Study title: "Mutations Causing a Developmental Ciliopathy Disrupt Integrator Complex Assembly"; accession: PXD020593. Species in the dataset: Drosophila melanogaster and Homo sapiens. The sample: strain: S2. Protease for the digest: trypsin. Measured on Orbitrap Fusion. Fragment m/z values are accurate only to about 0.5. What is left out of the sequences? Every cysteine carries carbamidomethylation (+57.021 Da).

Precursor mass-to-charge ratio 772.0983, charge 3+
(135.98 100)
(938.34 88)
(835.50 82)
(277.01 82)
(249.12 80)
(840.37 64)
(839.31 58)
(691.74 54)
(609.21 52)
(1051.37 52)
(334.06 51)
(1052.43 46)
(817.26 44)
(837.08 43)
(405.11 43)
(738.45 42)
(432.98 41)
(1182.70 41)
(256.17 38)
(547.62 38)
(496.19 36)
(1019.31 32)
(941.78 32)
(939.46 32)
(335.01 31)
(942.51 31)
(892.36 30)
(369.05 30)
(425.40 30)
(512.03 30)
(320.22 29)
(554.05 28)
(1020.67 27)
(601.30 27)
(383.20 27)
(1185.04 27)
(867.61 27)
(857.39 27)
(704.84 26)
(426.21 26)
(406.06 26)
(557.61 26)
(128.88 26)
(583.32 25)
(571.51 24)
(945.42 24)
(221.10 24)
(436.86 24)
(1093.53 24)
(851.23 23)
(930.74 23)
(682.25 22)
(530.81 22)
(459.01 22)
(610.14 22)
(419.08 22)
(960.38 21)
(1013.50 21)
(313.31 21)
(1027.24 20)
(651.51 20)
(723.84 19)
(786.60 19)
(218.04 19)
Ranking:
#1 LYGVVLATDSLMLVTELAHLR (0.99)
Modified residues: none
Chemical formula: C105H176N26O30S
Calculated mass: 2313.2766 Da
Precursor error: -1.5 ppm
Bonds covered: 14 of 20
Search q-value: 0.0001
Residues the ladder does not order: L1-Y2, A7-T8, S10-L11, T15-E16, H19-R21
Peaks accounted for:
135.98	imm Y
249.12	a2+
277.01	b2+
334.06	b3+
432.98	b4+
496.19	y4+
557.61	b11-H2O++ or y15+++
609.21	y5+
610.14	y5+ 13C
691.74	y12++
738.45	b14++ or y6+
817.26	b8+
835.50	y15++
839.31	y7+
892.36	y16++
938.34	y8+
939.46	y8+ 13C
941.78	y17++
945.42	b18++
1019.31	b10+ or y19++
1051.37	y9+
1182.70	y10+